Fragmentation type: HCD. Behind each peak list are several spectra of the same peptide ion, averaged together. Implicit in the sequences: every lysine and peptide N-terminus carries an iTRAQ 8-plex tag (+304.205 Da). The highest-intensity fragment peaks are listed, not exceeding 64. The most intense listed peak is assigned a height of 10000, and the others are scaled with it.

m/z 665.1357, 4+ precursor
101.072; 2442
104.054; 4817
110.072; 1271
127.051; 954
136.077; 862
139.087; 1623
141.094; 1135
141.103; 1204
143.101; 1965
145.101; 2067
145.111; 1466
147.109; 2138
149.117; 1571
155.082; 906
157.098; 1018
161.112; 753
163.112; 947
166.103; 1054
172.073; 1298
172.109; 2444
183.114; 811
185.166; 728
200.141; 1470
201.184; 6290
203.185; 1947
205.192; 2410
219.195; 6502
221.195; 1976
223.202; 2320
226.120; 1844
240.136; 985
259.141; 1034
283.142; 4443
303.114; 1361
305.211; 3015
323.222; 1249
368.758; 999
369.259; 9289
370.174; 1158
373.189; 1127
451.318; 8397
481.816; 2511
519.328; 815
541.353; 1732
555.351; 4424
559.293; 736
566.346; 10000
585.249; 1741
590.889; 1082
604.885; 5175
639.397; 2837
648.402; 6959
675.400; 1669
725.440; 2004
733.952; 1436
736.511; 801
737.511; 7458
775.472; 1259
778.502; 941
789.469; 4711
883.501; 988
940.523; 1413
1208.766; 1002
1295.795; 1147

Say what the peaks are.
| m/z | ion |
|---|---|
| 451.318 | y1 |
| 566.346 | y2 |
| 778.502 | y4 |
| 737.511 | b1 |
| 369.259 | b1++ |
| 481.816 | b3++ |
| 555.351 | b4++ |
| 1208.766 | b5 |
| 604.885 | b5++ |
| 1295.795 | b6 |
| 648.402 | b6++ |
| 725.440 | b8++ |
| 789.469 | b9++ |
| 883.501 | b11++ |
| 940.523 | b12++ |
| 639.397 | b6-H2O++ |
| 155.082 | internal PG |
| 172.073 | internal GN |
| 226.120 | internal PQ |
| 283.142 | internal PGQ |
| 303.114 | internal MGN |
| 370.174 | internal SPGQ |
| 373.189 | internal PQF |
| 559.293 | internal PQFVS |
| 585.249 | internal PGQMGN |
| 101.072 | immonium Q |
| 104.054 | immonium M |
| 305.211 | tag ion |

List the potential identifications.
1. KPQFVSPGQMGNIVDK, secure

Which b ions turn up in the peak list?
b1, b3, b4, b5, b6, b8, b9, b11 and b12.

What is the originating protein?
2-dehydro-3-deoxyphosphooctonate aldolase (kdsA, P0A715), residues 139 to 154.